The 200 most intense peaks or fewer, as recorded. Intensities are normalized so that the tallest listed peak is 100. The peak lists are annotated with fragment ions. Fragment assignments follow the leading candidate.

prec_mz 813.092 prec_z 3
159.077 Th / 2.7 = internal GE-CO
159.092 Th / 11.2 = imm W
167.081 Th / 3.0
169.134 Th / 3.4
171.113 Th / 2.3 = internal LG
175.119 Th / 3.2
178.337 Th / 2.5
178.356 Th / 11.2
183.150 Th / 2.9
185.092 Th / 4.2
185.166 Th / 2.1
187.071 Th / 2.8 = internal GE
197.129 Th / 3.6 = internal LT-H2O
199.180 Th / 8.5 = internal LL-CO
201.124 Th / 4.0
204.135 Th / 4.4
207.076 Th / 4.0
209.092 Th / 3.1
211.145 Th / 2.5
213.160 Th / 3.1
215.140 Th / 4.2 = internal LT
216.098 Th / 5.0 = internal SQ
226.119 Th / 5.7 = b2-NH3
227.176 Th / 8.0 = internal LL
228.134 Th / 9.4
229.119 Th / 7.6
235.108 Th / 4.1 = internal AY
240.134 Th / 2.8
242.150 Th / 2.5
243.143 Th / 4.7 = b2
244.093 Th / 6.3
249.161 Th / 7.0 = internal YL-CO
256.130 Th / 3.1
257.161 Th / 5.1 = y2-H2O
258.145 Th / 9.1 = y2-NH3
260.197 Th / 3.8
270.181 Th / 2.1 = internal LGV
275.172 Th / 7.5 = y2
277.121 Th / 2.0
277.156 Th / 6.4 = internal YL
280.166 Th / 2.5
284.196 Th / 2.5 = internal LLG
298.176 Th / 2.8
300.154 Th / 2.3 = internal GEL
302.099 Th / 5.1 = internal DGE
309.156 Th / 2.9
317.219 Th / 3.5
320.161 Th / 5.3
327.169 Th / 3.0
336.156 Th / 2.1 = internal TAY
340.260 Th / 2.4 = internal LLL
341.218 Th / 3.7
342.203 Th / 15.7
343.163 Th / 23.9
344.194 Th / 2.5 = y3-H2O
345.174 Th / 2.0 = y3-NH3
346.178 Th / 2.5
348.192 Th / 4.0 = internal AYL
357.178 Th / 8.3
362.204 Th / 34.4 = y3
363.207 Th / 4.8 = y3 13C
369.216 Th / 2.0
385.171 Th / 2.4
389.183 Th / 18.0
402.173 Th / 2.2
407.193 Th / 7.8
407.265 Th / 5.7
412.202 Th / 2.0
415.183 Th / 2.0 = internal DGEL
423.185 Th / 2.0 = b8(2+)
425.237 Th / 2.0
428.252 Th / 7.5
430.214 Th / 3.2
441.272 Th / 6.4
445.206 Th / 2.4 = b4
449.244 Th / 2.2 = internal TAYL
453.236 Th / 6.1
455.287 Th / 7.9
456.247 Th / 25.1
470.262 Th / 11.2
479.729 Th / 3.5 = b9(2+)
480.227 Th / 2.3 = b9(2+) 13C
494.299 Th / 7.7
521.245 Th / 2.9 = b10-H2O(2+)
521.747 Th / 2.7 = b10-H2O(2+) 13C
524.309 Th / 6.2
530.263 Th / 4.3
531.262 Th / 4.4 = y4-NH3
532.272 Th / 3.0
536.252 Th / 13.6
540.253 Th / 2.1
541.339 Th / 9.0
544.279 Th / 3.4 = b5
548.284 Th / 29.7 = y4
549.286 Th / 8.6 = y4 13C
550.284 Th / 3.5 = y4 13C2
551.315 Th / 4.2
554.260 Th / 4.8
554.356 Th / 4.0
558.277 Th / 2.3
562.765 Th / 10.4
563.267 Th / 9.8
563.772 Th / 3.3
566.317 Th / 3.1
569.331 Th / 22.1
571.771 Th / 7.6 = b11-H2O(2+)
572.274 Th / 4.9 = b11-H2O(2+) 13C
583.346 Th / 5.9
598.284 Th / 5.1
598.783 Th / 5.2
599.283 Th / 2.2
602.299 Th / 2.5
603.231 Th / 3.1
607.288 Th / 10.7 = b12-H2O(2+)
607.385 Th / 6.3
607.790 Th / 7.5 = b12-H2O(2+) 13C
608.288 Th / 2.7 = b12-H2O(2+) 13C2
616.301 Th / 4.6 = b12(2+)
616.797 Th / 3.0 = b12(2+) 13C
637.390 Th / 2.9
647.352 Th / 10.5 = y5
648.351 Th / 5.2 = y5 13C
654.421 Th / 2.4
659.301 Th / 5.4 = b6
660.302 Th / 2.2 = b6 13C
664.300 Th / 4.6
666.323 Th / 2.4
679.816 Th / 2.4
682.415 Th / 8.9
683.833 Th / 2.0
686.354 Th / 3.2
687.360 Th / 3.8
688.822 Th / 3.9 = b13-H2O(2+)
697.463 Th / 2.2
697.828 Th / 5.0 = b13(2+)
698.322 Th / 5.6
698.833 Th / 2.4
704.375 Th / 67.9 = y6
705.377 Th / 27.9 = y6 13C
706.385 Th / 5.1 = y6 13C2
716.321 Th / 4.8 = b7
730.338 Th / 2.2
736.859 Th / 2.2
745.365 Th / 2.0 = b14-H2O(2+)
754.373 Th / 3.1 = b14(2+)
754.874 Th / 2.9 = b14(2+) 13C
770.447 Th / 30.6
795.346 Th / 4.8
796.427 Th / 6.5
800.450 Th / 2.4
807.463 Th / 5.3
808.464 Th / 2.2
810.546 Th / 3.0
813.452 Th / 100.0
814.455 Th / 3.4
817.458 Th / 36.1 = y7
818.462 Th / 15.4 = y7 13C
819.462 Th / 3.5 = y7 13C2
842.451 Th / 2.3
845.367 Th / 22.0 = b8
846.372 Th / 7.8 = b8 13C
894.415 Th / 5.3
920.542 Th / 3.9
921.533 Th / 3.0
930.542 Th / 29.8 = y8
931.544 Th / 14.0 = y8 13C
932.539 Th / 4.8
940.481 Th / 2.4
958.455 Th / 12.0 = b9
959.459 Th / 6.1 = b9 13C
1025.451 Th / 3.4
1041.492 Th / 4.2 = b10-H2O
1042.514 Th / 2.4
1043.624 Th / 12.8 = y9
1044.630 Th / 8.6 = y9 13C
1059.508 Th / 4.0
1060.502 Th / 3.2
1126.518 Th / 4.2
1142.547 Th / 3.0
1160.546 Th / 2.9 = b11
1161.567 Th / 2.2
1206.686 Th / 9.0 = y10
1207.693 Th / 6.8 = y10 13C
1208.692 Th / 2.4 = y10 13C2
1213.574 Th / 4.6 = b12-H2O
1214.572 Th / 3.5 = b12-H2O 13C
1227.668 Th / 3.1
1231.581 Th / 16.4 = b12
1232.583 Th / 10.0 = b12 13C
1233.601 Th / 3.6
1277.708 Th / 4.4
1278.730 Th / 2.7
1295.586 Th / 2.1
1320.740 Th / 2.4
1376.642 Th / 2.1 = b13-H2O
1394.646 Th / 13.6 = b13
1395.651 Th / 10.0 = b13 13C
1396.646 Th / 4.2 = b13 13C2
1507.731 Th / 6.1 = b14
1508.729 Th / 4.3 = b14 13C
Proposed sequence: NKSDVDGELTTAYLLLGVWSQK
P(correct): 99%
Not ruled out: none
Share of listed intensity explained: 50%; Bonds covered: 17 of 21; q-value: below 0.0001; Measured neutral mass: 2436.254 Da

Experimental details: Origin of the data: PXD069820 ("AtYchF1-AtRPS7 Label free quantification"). Biological source: Arabidopsis thaliana. Sample details: material: whole seedlings; time: 11 days old. Protein digestion was performed with trypsin. MS/MS on Orbitrap Fusion Lumos, fragmentation by HCD.